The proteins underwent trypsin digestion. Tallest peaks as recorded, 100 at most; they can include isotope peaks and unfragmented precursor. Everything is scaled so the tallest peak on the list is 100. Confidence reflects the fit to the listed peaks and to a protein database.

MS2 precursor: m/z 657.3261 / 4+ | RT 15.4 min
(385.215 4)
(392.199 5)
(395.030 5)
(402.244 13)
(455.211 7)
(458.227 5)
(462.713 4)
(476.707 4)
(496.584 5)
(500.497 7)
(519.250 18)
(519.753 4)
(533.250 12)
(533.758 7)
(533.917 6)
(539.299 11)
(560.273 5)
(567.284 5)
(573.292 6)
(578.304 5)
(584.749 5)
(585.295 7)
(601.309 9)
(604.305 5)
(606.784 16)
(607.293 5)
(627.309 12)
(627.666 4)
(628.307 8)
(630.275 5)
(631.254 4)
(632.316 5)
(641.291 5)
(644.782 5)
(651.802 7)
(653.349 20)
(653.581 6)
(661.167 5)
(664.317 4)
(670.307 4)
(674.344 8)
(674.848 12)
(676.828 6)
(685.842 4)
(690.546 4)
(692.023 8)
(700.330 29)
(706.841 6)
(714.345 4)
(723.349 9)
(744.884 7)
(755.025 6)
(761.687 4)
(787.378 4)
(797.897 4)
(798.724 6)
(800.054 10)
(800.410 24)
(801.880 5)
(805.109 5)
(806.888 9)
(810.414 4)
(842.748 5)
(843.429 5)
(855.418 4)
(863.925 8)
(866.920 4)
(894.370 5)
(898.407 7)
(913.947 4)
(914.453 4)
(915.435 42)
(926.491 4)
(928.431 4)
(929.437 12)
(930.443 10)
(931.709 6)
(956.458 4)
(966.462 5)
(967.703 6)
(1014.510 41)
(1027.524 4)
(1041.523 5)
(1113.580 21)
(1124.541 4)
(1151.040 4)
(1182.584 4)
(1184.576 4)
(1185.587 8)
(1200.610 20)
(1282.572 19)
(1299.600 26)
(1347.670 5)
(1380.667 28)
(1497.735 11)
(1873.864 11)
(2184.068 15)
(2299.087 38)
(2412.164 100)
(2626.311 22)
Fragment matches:
402.244: y3 +NIR
539.299: y4 +H
653.349: y5 +N
800.410: y6 +F
915.435: y7 +D
458.227: y7^2
1014.510: y8 +V
1113.580: y9 +V
1200.610: y10 +S
1347.670: y11 +F
674.344: y11^2
533.917: y13^3 +DH
2184.068: y18
2299.087: y19 +D
2412.164: y20 +L
1027.524: b9
806.888: b14^2
913.947: b16^2 +VD
385.215: y3-NH3
392.199: y6-NH3^2
898.407: y7-NH3
1182.584: y10-H2O
1124.541: b10-H2O
797.897: b14-H2O^2
674.848: y11^2 13C
914.453: b16^2 13C
Top hit: TILDDLRAEDHFSVVDFNHNIR (high)
PTMs: none | Share of listed intensity explained: 44% | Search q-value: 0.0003 | Stretches of unproven order: T1-I2, D5-E9, D10-H11, N20-R22